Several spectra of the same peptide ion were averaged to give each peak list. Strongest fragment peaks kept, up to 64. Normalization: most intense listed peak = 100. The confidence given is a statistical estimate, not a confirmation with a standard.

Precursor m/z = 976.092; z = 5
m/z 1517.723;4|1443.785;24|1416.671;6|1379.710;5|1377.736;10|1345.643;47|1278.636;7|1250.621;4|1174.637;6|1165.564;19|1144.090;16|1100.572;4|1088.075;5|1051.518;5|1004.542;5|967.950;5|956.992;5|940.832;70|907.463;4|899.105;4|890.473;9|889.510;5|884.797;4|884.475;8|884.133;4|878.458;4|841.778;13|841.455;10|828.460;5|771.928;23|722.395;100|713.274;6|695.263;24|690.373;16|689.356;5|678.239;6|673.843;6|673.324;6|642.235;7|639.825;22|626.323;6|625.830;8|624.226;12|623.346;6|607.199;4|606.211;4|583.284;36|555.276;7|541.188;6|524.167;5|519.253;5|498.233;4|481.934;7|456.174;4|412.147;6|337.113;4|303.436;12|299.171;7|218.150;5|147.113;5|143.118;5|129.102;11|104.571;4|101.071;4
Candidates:
#1 Q[Gln->pyro-Glu]LSAGYM[Oxidation]LTDDWRVYTRVAQGYKPSGYN[Deamidated]IVPTAGLDAKPFVAEK | good, 90%
Modifications: cyclisation to pyroglutamate on Q1, oxidation on M7 and deamidation on N28
Chemical formula: C222H335N55O67S
Intensity explained: 37%
Bonds covered: 12 of 43
What each peak is: y1 147.113, y6 690.373, y8 889.510, y9 1004.542, y11 1174.637, y12^2+ 623.346, y14 1443.785, y14^2+ 722.395, y14^3+ 481.934, y15^2+ 771.928, y16^2+ 828.460, y21^2+ 1088.075, y24^3+ 841.778, y25^3+ 884.475, y1-H2O 129.102, int(VAQ) 299.171, int(PTAGLD) 555.276, imm Q 101.071, y25^3+ isotope 884.797

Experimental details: organism=Escherichia coli. Fragmentation method: HCD.